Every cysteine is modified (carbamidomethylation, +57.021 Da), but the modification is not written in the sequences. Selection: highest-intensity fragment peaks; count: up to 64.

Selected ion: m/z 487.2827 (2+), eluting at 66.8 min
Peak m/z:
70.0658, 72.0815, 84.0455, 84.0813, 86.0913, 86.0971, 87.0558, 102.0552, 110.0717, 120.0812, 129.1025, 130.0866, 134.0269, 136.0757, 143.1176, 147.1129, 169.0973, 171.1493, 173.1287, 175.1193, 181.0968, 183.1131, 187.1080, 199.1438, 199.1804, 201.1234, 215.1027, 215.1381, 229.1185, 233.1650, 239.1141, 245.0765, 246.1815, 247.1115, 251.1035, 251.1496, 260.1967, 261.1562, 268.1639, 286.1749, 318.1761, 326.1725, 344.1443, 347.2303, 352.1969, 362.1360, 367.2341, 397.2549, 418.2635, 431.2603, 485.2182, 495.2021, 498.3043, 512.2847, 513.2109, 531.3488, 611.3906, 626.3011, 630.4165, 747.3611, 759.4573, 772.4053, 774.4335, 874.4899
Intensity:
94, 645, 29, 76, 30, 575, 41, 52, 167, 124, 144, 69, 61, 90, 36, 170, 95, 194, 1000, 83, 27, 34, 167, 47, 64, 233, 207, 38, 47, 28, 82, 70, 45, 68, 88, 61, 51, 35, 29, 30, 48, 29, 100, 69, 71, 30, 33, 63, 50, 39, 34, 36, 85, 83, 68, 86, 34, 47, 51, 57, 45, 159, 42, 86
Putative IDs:
1) VDEVLATVK - near certain, 99%
Mods: none; Chemical formula: C43H76N10O15; Calculated mass: 972.5492 Da; Matched intensity: 44%; Bond coverage: 8 of 8; Organism: Caenorhabditis elegans
Fragment ions: 72.0815 = V immonium; 84.0455 = E-H2O immonium; 84.0813 = K-NH3 immonium; 86.0971 = L/I immonium; 102.0552 = E immonium; 129.1025 = y1-H2O; 130.0866 = y1-NH3; 147.1129 = y1; 187.1080 = a2; 201.1234 = y4-NH3++; 215.1027 = b2; 246.1815 = y2; 268.1639 = int(LAT-H2O); 286.1749 = int(LAT); 344.1443 = b3; 347.2303 = y3; 418.2635 = y4; 531.3488 = y5; 630.4165 = y6; 759.4573 = y7; 874.4899 = y8

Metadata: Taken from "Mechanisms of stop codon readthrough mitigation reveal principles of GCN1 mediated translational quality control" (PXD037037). Species in the dataset: Caenorhabditis elegans and Homo sapiens. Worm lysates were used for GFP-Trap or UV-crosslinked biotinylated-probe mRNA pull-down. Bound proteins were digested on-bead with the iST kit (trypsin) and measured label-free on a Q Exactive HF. Peptides were produced with trypsin as the protease. Spectra were acquired by HCD fragmentation; the instrument was Q Exactive HF.